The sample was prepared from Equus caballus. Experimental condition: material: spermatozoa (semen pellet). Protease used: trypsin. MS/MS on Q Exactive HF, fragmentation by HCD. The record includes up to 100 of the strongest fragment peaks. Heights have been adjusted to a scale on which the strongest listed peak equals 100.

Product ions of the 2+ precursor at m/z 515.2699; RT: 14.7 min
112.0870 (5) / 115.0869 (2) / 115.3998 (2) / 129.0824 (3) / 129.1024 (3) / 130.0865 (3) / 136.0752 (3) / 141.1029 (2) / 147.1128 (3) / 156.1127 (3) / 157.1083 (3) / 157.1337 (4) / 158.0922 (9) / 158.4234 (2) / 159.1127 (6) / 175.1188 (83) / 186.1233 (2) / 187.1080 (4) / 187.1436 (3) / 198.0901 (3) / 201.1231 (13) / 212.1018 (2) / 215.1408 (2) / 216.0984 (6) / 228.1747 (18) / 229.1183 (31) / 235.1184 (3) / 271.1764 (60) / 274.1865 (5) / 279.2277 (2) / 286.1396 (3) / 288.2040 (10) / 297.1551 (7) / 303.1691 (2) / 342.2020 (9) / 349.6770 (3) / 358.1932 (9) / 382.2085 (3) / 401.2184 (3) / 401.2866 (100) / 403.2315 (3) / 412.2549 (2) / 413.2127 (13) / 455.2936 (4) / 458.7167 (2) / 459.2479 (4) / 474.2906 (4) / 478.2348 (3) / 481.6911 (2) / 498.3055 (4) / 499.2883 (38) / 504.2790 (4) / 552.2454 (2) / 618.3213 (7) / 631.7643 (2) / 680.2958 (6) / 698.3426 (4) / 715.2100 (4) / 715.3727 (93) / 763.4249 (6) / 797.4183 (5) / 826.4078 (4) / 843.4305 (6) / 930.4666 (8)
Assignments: 175.1188 -> y(1) +R, 274.1865 -> y(2) +V, 403.2315 -> y(3) +E, 504.2790 -> y(4) +T, 618.3213 -> y(5) +N, 715.3727 -> y(6) +P, 358.1932 -> y(6)++, 843.4305 -> y(7) +Q, 930.4666 -> y(8) +S, 187.1080 -> b(2) +VS, 157.1083 -> y(1)-H2O, 158.0922 -> y(1)-NH3, 698.3426 -> y(6)-NH3, 349.6770 -> y(6)-NH3++, 826.4078 -> y(7)-NH3, 413.2127 -> y(7)-H2O++, 297.1551 -> b(3)-H2O, 159.1127 -> a(2), 112.0870 -> imm(R-NH3)
Peptide: VSQPNTEVR
Probability correct: 99%
PTMs: none
Error: +0.2 ppm
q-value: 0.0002
Protein match: Golgi associated RAB2B interactor family member 3 (GARIN3, A0A9L0SY79)
Location: 454-462
Taxon: Equus caballus